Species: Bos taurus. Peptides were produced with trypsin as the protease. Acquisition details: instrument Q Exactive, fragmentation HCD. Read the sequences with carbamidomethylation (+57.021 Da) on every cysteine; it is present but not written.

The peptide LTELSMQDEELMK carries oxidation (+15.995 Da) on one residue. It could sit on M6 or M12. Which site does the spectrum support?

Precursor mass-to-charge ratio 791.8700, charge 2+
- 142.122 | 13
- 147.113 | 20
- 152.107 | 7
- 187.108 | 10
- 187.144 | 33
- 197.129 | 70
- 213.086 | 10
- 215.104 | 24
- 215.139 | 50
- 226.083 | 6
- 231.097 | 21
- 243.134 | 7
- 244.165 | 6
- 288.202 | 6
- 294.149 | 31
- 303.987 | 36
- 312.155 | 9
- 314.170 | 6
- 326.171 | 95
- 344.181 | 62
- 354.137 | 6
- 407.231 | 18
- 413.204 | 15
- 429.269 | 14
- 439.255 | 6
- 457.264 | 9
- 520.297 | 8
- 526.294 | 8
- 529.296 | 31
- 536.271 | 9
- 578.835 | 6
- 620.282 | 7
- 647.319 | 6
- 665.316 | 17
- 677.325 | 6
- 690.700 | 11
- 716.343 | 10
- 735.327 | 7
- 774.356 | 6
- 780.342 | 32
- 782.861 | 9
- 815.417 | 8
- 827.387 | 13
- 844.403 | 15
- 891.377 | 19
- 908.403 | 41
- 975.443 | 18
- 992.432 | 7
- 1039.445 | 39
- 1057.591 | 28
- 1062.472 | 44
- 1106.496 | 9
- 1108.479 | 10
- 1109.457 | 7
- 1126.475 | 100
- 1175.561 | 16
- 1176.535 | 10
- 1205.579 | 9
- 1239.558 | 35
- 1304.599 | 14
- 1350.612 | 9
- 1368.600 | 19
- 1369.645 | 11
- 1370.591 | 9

Fits M12, not M6: y2 at 294.149, y6 at 780.342 and y7 at 908.403. The answer is M12, corresponding to LTELSMQDEELM(ox)K.

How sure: 0.99
Fragment annotation: 1126.475 y9; 326.171 b3-H2O; 197.129 b2-H2O; 344.181 b3; 215.139 b2; 1062.472 y9-CH4SO; 908.403 y7; 1039.445 y8; 1239.558 y10; 187.144 a2; 780.342 y6; 294.149 y2; 231.097 int(TE); 147.113 y1; 1368.600 y11; 891.377 y7-NH3; 407.231 y3; 975.443 y8-CH4SO; 665.316 y5; 1175.561 y10-CH4SO; 844.403 y7-CH4SO; 429.269 a4; 1304.599 y11-CH4SO; 716.343 y6-CH4SO; 213.086 int(TE-H2O); 782.861 p-H2O 2+; 536.271 y4; 457.264 b4; 620.282 y10 2+; 243.134 int(EL); 735.327 y12 2+; 1109.457 y9-NH3; 439.255 b4-H2O